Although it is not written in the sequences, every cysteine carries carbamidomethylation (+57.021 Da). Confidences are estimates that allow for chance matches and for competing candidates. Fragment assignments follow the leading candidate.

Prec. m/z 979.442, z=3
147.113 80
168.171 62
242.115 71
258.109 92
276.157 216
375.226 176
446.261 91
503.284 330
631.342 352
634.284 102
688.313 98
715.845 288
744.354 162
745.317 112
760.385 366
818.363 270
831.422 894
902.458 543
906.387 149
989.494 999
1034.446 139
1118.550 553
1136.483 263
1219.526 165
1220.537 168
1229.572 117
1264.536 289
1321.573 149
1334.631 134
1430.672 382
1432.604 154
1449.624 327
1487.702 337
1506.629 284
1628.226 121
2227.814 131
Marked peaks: 989.494 = y10 | 831.422 = y8 | 902.458 = y9 | 1430.672 = y14 | 760.385 = y7 | 631.342 = y6 | 1487.702 = y15 | 503.284 = y5 | 1449.624 = b13 | 1264.536 = b11 | 715.845 = y14++ | 1506.629 = b14 | 818.363 = b7-H2O | 1136.483 = b10 | 276.157 = y2 | 375.226 = y3 | 744.354 = y15++ | 1432.604 = b13-NH3 | 1321.573 = b12 | 1229.572 = y12-NH3 | 745.317 = b14-NH3++ | 258.109 = internal QE | 446.261 = y4 | 147.113 = y1 | 242.115 = internal GPS
Possible peptides: {"ETPWHGQGQDQGQGPSQESAAEQGAVEK": "99%"}
Modified residues: none; Formula: C121H182N38O48; Theoretical neutral mass: 2935.2969 Da; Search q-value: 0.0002; Protein match: Synaptophysin-like protein 2 (Sypl2, O89104); Protein's organism: Mus musculus; Observed mass: 2935.304 Da

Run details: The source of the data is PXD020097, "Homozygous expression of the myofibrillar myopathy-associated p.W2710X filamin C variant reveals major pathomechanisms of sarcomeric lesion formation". Sampled organism(s): Mus musculus. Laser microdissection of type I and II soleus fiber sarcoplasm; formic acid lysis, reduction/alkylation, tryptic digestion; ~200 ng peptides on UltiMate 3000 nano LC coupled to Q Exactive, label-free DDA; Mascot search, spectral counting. Experimental condition: material: soleus muscle fiber sarcoplasm, laser-microdissected; extract: tryptic digest. Digest: trypsin. Recorded on Q Exactive.